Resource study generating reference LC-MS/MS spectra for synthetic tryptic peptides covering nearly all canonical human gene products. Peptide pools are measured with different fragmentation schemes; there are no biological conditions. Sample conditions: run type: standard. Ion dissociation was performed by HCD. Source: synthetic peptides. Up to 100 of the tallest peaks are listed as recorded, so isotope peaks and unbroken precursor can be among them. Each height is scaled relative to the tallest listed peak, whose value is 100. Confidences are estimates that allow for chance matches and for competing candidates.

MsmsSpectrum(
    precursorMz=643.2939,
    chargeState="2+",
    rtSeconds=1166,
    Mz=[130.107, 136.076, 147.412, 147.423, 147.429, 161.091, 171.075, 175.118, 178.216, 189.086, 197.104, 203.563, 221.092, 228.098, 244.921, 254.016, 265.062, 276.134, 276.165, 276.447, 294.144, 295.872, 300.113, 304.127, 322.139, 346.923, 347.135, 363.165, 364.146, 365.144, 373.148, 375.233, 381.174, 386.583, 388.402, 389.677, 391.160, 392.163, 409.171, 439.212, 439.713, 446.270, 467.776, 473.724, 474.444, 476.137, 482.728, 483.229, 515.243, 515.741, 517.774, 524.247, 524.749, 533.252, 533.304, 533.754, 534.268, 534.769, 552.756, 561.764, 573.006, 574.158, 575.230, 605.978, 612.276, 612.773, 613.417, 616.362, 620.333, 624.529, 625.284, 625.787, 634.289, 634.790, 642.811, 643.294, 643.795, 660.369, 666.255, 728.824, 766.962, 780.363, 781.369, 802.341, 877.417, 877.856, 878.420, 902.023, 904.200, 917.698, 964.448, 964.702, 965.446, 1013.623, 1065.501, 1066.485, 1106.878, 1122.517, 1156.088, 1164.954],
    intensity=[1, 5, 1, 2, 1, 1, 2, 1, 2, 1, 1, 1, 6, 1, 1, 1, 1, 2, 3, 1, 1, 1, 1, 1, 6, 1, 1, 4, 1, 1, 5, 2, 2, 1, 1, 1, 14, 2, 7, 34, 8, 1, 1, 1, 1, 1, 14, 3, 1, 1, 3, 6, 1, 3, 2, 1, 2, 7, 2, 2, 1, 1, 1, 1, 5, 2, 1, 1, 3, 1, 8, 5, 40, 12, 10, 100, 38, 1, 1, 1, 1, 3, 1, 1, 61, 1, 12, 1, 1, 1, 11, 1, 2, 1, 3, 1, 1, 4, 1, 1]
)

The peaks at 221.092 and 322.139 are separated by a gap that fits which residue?
The two peaks differ by 101.047; this matches threonine (T), residue mass 101.048.

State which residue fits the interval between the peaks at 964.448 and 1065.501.
The interval measures 101.053 and matches threonine (T), residue mass 101.048.

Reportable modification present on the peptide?
Yes, the peptide is modified: carbamidomethylation on C6.

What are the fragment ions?
y1 +R (175.118); y2 +T (276.165); y3 +V (375.233); y4 +A (446.270); y5 +S (533.304); y6 +S (620.333); y7 +C[+57.0215] (780.363); y8 +P (877.417); y8^2+ (439.212); y9 +S (964.448); y9^2+ (482.728); y10 +T (1065.501); y10^2+ (533.252); y11 +G (1122.517); y11^2+ (561.764); b2 +YG (221.092); b3 +T (322.139); b4 +S (409.171); b6 +PC[+57.0215] (666.255); y9-H2O^2+ (473.724); y10-H2O^2+ (524.247); y11-H2O^2+ (552.756); b3-H2O (304.127); b4-H2O (391.160); a3 (294.144); a4 (381.174); p-H2O^2+ (634.289); p^2+ (643.294); int. TS-CO (161.091); int. TS-H2O (171.075); int. TS (189.086); Y immonium (136.076); b4-H2O isotope (392.163); y8^2+ isotope (439.713); y9^2+ isotope (483.229); y10-H2O^2+ isotope (524.749); y10^2+ isotope (533.754); p-H2O^2+ isotope (634.790); p^2+ isotope (643.795); y7 isotope (781.369); y8 isotope (878.420); y9 isotope (965.446)

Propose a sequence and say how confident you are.
1. YGTSPC[+57.0215]SSAVTR: 99%

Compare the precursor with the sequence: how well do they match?
The m/z should be 643.2957 in theory, so the error is -2.8 ppm.

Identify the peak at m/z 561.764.
m/z 561.764 is assigned as y11^2+, that is, the last 11 residues (GTSPCSSAVTR), charge 2+.

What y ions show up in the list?
y1, y2, y3, y4, y5, y6, y7, y8, y9, y10 and y11.